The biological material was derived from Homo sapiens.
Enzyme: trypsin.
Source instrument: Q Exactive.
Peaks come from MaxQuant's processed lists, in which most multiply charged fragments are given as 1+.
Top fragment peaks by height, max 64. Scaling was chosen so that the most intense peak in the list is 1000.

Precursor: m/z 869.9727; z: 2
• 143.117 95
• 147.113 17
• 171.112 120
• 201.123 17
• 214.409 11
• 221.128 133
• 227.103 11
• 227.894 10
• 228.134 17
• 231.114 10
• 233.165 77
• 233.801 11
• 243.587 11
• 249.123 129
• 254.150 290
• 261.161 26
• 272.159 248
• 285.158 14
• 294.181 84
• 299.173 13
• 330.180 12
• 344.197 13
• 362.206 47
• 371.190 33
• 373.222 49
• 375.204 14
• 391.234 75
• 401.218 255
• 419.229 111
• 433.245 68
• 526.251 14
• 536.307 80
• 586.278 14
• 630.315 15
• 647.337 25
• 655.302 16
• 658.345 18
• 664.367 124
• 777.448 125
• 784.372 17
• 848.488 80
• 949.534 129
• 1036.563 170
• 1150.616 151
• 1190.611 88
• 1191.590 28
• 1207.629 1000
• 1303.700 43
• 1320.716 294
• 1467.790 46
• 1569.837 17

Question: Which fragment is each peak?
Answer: 143.117 = a2 | 147.113 = y1 | 171.112 = b2 | 201.123 = internal VT | 221.128 = internal TF-CO | 231.114 = internal TF-H2O | 233.165 = internal FI-CO | 249.123 = internal TF | 254.150 = b3-H2O | 261.161 = internal FI | 272.159 = b3 | 285.158 = internal IGN | 294.181 = y2 | 344.197 = internal TFI-H2O | 362.206 = internal TFI | 371.190 = internal IQE | 391.234 = a4 | 401.218 = b4-H2O | 419.229 = b4 | 536.307 = y4 | 647.337 = y5-NH3 | 664.367 = y5 | 777.448 = y6 | 848.488 = y7 | 949.534 = y8 | 1036.563 = y9 | 1150.616 = y10 | 1190.611 = y11-NH3 | 1207.629 = y11 | 1303.700 = y12-NH3 | 1320.716 = y12 | 1467.790 = y13

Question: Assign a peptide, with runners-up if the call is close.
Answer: AVTFIGNSTAIQELFK
Confidence: almost certain

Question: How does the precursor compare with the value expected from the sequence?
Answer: The m/z should be 869.9723 in theory, so the error is +0.4 ppm.

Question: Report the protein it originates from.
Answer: Tubulin beta chain (TUBB, P07437), residues 364 to 379.

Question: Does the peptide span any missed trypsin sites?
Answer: No missed cleavages.

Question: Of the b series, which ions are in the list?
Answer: b2, b3 and b4.